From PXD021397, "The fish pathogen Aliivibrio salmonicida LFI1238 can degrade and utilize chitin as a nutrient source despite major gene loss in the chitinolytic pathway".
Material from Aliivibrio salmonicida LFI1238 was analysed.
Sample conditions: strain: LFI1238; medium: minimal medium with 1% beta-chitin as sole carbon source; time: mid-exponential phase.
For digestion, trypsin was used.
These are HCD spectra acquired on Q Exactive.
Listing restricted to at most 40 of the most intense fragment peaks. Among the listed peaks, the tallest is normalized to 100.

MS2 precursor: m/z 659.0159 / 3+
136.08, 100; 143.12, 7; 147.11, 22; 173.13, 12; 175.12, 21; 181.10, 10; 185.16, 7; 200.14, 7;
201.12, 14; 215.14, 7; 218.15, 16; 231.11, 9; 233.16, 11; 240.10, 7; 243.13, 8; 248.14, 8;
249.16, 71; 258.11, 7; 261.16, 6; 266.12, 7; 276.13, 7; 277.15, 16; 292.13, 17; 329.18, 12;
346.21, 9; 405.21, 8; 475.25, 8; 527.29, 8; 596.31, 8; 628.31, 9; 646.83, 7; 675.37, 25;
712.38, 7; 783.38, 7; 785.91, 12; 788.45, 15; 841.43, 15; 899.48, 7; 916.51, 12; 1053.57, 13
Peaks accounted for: {"imm(Y)": 136.08, "y1": 147.11, "y2-H2O": 200.14, "y2-NH3": 201.12, "internal IE-CO": 215.14, "y2": 218.15, "internal FI-CO": 233.16, "internal EQ-H2O": 240.10, "internal IE": 243.13, "internal QF-CO": 248.14, "a2": 249.16, "internal EQ": 258.11, "internal FI": 261.16, "internal QH": 266.12, "internal QF": 276.13, "b2": 277.15, "internal YQ": 292.13, "y3-NH3": 329.18, "y3": 346.21, "b3": 405.21, "y4": 475.25, "y9++": 527.29, "y11-H2O++": 646.83, "y6": 675.37, "y12++": 712.38, "y13++": 785.91, "y7": 788.45, "y14-NH3++": 841.43, "y8-NH3": 899.48, "y8": 916.51, "y9": 1053.57}
Best candidate: LYQFIEQHQISLEQAK
Confidence in the match: 0.99
Formula: C90H139N23O27
Monoisotopic mass: 1974.0211 Da
Mass error: +2.4 ppm
Explained intensity: 85%
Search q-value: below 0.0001
Protein: Protoporphyrinogen IX dehydrogenase [quinone] (hemG, B6EGU5)
Residues: 66-81
Organism: Aliivibrio salmonicida
Measured neutral mass: 1974.026 Da
Stretches of unproven order: L1-Y2, I5-Q7, S11-L12